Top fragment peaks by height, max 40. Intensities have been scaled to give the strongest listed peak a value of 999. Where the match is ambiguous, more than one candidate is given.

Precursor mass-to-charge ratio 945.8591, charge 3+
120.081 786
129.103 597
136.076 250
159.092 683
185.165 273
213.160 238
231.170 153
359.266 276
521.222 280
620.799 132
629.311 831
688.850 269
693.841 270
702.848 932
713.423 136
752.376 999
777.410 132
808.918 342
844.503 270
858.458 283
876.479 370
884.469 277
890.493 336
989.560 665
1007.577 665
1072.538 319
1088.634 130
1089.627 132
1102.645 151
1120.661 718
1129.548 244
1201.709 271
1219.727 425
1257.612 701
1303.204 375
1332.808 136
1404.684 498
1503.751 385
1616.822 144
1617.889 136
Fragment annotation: y2 231.170 | y3 359.266 | y7 844.503 | y8 1007.577 | y9 1120.661 | y10 1219.727 | y11 1332.808 | b8 884.469 | b10 1072.538 | b11 1129.548 | b13 1257.612 | b13(2+) 629.311 | b14 1404.684 | b14(2+) 702.848 | b15 1503.751 | b15(2+) 752.376 | b16 1616.822 | b16(2+) 808.918 | b17(2+) 858.458 | b24(2+) 1303.204 | y2-18 213.160 | y8-18 989.560 | y9-18 1102.645 | y10-18 1201.709 | b13-17(2+) 620.799 | b14-18(2+) 693.841 | internal LYDE 521.222 | imm F 120.081 | imm Y 136.076 | imm W 159.092
Putative peptide: GAWSNVLRGMGGAFVLVLYDELKKVI (good, 90%)
Modified residues: none | Molecular formula: C132H211N33O34S | Bond coverage: 12 of 25 | Protein match: ADP/ATP translocase 3 (SLC25A6, P12236) | Position in protein: 273-298 | Precursor neutral mass: 2834.555 Da | Order taken from the database: G1-R8, G9-M10, G12-A13, D20-K23, V25-I26

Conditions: Species: Homo sapiens. Fragmentation by HCD.